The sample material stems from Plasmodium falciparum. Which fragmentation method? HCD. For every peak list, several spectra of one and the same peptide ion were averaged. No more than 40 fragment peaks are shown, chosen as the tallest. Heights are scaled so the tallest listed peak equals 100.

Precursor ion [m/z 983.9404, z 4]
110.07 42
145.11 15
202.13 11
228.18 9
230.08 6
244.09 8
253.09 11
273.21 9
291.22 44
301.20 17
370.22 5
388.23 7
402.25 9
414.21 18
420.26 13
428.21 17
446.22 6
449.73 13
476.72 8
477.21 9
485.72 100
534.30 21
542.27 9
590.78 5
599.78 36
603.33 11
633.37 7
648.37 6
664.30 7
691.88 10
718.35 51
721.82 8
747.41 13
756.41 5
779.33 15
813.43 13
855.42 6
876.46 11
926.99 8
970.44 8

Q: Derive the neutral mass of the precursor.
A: The value is 3931.732 Da, the product of (m/z − 1.00728) and 4.

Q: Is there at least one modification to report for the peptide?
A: Yes, specifically an iTRAQ 4-plex tag on the N-terminus, oxidation on M14, oxidation on M16, an iTRAQ 4-plex tag on K24 and an iTRAQ 4-plex tag on K30.

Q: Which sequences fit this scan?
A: [+144.1021]-GVSTNDHDLDEDDM[+15.9949]NM[+15.9949]DNINESFK[+144.1021]ENVNEK[+144.1021] [99%]

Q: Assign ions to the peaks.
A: b8(2+) 485.72, b6 718.35, y1 291.22, Imm-H 110.07, b10(2+) 599.78, y3 534.30, b7(2+) 428.21, b2 301.20, tag ion 145.11, b13(2+) 779.33, y11(2+) 813.43, y5 747.41, y2 420.26, b5 603.33, internal DH 253.09, b1 202.13, y6 876.46, y9(2+) 691.88, b9(2+) 542.27, y2-H2O 402.25, a2 273.21, b8-NH3(2+) 477.21, b8 970.44, b12(2+) 721.82, y13(2+) 926.99, b8-H2O(2+) 476.72, internal NE 244.09, y4 633.37, b3 388.23, b11(2+) 664.30, internal ND 230.08, y8(2+) 648.37, b7 855.42, b3-H2O 370.22, y10(2+) 756.41, b10-H2O(2+) 590.78

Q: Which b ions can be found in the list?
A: b1, b2, b3, b5, b6, b7, b8, b9, b10, b11, b12 and b13.

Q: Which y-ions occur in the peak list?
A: y1, y2, y3, y4, y5, y6, y8, y9, y10, y11 and y13.

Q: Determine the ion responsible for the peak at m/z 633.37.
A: m/z 633.37 is assigned as y4, that is, the last 4 residues (VNEK), charge 1+.